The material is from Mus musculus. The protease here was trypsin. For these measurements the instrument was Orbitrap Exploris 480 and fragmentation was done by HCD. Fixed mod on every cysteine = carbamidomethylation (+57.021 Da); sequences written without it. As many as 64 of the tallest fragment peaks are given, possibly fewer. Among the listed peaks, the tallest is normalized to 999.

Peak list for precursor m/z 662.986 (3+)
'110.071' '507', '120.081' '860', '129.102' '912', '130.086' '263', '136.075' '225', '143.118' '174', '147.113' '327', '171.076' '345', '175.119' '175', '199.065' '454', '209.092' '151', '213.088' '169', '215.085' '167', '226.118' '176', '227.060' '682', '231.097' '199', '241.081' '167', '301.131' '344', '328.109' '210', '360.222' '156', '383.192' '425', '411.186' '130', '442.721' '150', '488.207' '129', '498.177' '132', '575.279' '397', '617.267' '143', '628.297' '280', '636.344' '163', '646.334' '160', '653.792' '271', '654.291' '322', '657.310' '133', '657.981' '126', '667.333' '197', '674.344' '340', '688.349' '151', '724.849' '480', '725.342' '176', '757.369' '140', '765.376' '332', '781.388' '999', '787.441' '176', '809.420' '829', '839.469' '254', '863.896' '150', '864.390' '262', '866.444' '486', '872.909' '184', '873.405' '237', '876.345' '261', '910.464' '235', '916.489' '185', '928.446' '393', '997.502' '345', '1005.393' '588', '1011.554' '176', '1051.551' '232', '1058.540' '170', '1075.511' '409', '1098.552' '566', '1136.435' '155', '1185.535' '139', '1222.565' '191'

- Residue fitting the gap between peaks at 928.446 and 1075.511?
  A difference of 147.065 is observed; it matches phenylalanine (F), residue mass 147.068.

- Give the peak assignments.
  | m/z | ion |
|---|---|
| 147.11 | y1+ |
| 360.22 | y4+ |
| 636.34 | y6+ |
| 928.45 | y8+ |
| 1075.51 | y9+ |
| 872.91 | y14++ |
| 628.30 | b5+ |
| 765.38 | b6+ |
| 383.19 | b6++ |
| 1222.57 | b9+ |
| 129.10 | y1-H2O+ |
| 130.09 | y1-NH3+ |
| 863.90 | y14-H2O++ |
| 864.39 | y14-NH3++ |
| 226.12 | b2-NH3+ |
| 657.31 | p-NH3+++ |
| 110.07 | imm(H) |
| 120.08 | imm(F) |
| 136.08 | imm(Y) |
| 873.41 | y14++ 13C |

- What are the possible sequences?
  NKQEQHFFYEFEGGVK, probability 99%

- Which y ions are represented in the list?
  y1, y4, y6, y8, y9 and y14.

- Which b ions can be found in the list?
  b5, b6 and b9.

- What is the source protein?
  Tetratricopeptide repeat protein 39B (Ttc39b, Q8BYY4), residues 222 to 237.